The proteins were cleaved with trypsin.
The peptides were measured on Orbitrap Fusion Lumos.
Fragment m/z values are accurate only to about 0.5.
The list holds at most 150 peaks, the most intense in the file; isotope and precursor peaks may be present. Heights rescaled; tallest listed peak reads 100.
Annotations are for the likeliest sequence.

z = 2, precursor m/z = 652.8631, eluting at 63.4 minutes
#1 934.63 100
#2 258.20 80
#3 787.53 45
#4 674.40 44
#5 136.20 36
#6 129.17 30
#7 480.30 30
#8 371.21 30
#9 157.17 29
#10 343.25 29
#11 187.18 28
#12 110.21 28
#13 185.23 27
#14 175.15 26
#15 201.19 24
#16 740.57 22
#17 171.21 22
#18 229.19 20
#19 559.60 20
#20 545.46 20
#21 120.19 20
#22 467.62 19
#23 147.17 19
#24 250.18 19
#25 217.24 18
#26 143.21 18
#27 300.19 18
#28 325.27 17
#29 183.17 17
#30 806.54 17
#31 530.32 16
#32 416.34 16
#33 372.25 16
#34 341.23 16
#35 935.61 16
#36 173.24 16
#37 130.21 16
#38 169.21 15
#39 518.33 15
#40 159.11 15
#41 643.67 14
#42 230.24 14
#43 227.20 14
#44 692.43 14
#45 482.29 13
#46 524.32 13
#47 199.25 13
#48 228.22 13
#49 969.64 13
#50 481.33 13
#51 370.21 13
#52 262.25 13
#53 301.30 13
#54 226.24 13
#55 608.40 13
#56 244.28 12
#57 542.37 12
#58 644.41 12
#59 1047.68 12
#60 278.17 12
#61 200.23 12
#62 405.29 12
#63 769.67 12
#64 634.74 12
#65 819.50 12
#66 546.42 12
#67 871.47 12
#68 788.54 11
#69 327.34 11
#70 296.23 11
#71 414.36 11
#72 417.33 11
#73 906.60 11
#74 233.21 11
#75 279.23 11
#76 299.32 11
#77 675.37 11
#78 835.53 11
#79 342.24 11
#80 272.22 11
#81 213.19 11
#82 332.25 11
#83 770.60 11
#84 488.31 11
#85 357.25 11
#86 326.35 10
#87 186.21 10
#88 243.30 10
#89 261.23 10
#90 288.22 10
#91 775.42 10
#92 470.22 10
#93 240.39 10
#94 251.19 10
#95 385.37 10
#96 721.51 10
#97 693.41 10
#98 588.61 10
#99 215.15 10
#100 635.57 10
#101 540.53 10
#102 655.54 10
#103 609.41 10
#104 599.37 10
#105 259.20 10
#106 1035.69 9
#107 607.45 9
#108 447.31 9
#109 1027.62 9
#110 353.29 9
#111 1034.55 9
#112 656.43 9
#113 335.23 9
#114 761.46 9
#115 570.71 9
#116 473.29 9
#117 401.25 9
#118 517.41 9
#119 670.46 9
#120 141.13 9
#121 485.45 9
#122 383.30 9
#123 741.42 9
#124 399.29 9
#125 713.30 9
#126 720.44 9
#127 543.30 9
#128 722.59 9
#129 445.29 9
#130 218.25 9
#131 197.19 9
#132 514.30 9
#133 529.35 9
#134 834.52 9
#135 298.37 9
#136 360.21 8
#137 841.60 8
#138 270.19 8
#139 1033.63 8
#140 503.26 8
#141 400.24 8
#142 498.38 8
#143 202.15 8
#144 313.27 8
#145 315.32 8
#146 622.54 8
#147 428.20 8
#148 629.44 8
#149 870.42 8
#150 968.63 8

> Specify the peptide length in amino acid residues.
11 residues long.

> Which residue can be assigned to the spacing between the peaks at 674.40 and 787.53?
A gap of 113.13 fits leucine or isoleucine (L/I), residue mass 113.08.

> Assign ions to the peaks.
147.17 (y1) | 416.34 (y3) | 545.46 (y4) | 674.40 (y5) | 787.53 (y6) | 934.63 (y7) | 1047.68 (y8) | 187.18 (b2) | 258.20 (b3) | 371.21 (b4) | 518.33 (b5) | 129.17 (y1-H2O) | 353.29 (b4-H2O) | 871.47 (b8-H2O) | 159.11 (a2) | 343.25 (a4) | 120.19 (imm F) | 675.37 (y5 M+1) | 788.54 (y6 M+1) | 935.61 (y7 M+1)

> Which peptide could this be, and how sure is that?
ADAIFIEELRK (0.99)

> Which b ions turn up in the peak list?
b2, b3, b4 and b5.